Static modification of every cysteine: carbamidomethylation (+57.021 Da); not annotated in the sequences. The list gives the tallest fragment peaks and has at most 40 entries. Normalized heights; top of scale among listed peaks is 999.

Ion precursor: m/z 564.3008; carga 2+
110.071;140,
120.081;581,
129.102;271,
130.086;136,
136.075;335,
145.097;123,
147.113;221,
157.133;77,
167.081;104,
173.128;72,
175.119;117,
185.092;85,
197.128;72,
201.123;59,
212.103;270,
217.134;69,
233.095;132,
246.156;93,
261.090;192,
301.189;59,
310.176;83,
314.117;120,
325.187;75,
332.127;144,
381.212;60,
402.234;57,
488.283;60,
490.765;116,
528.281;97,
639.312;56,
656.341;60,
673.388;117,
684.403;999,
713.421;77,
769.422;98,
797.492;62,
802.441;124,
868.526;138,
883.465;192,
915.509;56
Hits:
1. FPNLQFAYK 0.90
PTMs: none
Elemental formula: C56H78N12O13
Calculated mass: 1126.5811 Da
Precursor error: +5.2 ppm
Matched intensity: 41%
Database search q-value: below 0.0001
Source protein: Structural maintenance of chromosomes protein 2 (Smc2, Q8CG48)
Location: 503-511
Protein's organism: Mus musculus
Neutral mass: 1126.587 Da
Residues whose order the peaks leave open: none
Peak annotations: 120.081 is immonium F, 136.075 is immonium Y, 129.102 is y1-H2O+, 147.113 is y1+, 883.465 is y7+, 130.086 is y1-NH3+, 490.765 is y8++, 769.422 is y6+, 528.281 is y4+, 310.176 is y2+, 325.187 is internal PNL, 217.134 is a2+, 656.341 is y5+, 381.212 is y3+, 639.312 is y5-NH3+
Looks chimeric with: EMAIPVLEAR (2+), giving 175.119 is y1+, 246.156 is y2+, 261.090 is b2+, 332.127 is b3+, 488.283 is y4+, 684.403 is y6+, 797.492 is y7+, 868.526 is y8+

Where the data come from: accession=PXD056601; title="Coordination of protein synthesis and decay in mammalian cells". The material is from Mus musculus. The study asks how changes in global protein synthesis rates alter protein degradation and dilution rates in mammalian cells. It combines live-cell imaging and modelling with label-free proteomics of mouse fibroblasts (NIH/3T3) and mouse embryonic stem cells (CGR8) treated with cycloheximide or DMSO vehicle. The protein sample was treated with trypsin for digestion. Spectra were acquired by HCD fragmentation; the instrument was Orbitrap Exploris 480.